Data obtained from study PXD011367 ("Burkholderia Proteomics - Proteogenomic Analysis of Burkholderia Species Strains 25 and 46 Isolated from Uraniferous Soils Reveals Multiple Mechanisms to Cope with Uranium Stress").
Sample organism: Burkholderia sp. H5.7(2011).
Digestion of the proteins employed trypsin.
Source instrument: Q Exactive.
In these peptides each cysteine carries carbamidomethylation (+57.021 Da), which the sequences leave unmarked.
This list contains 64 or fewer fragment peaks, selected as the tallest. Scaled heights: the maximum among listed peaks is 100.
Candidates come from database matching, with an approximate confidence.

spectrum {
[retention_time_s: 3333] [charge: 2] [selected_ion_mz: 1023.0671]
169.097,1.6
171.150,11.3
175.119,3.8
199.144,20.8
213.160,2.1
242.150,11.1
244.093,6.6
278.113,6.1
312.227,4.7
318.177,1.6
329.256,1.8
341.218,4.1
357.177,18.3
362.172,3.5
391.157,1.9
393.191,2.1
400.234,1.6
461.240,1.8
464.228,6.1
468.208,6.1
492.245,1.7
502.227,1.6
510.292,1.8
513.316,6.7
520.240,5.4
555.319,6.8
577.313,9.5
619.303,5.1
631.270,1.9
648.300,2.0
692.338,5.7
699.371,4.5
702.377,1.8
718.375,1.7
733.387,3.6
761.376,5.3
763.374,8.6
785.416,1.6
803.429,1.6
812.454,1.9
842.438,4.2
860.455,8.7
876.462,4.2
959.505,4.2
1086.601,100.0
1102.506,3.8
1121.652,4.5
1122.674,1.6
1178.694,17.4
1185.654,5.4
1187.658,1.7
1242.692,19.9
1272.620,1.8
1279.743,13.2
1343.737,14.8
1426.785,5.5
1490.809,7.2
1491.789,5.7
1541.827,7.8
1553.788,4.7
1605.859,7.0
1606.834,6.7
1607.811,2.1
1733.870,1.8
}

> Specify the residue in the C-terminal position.
It is arginine (R).

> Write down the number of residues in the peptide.
Peptide length = 19 residues.

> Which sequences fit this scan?
VVLQDFTGVPLLADIAAM[+15.9949]R
Assignment confidence: 0.99

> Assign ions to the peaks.
171.150 is a2, 175.119 is y1, 199.144 is b2, 213.160 is VL internal, 242.150 is LQ internal, 244.093 is QD internal, 312.227 is b3, 341.218 is VLQ internal, 357.177 is LQD internal, 393.191 is y3, 464.228 is y4, 510.292 is PLLAD internal, 513.316 is y5-64, 555.319 is b5, 577.313 is y5, 692.338 is y6, 702.377 is b6, 763.374 is y7, 785.416 is b7-18, 803.429 is b7, 842.438 is b8-18, 860.455 is b8, 876.462 is y8, 959.505 is b9, 1086.601 is y10, 1178.694 is y12-64, 1185.654 is y11, 1242.692 is y12, 1279.743 is y13-64, 1343.737 is y13, 1490.809 is y14, 1541.827 is y15-64, 1605.859 is y15, 1733.870 is y16

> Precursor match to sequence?
Calculation gives m/z 1023.0586, hence an error of +8.3 ppm.

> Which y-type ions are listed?
y1, y3, y4, y5, y6, y7, y8, y10, y11, y12, y13, y14, y15 and y16.

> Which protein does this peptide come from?
Aconitate hydratase (acnA, A0A1B4PYV0, Burkholderia cepacia), residues 86 to 104 (other genes whose proteins hold it: 4).

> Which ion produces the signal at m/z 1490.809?
What appears at m/z 1490.809 is y14, namely the last 14 residues (FTGVPLLADIAAMR), charge 1+.